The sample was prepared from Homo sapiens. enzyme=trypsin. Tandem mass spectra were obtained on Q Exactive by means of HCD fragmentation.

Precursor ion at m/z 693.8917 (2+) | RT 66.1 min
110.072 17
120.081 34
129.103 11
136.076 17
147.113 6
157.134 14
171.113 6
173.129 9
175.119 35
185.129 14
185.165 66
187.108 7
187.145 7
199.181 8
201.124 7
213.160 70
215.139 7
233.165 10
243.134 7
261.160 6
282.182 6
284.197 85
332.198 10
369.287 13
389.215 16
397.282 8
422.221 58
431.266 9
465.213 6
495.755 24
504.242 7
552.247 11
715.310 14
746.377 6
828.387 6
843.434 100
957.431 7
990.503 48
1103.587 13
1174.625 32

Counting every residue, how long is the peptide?
11 amino acid residues.

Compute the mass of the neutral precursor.
1385.769 Da [(m/z − 1.00728) × 2].

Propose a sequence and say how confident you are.
IVALFPK(gg)DVDR (prob. 99%)

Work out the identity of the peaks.
immonium F at 120.081; int(AL-CO) at 157.134; int(VA) at 171.113; y1 at 175.119; int(AL) at 185.129; a2 at 185.165; b2 at 213.160; int(LF-CO) at 233.165; int(LF) at 261.160; b3 at 284.197; int(ALF) at 332.198; a4 at 369.287; y3 at 389.215; b4 at 397.282; y6 2+ at 422.221; int(VALF) at 431.266; y7 2+ at 495.755; y4 at 504.242; y5 at 746.377; y6 at 843.434; y7 at 990.503; y8 at 1103.587; y9 at 1174.625

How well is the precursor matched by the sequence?
The calculated value is m/z 693.8906, and the resulting error is +1.5 ppm.

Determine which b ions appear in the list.
b2, b3 and b4.

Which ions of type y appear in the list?
y1, y3, y4, y5, y6, y7, y8 and y9.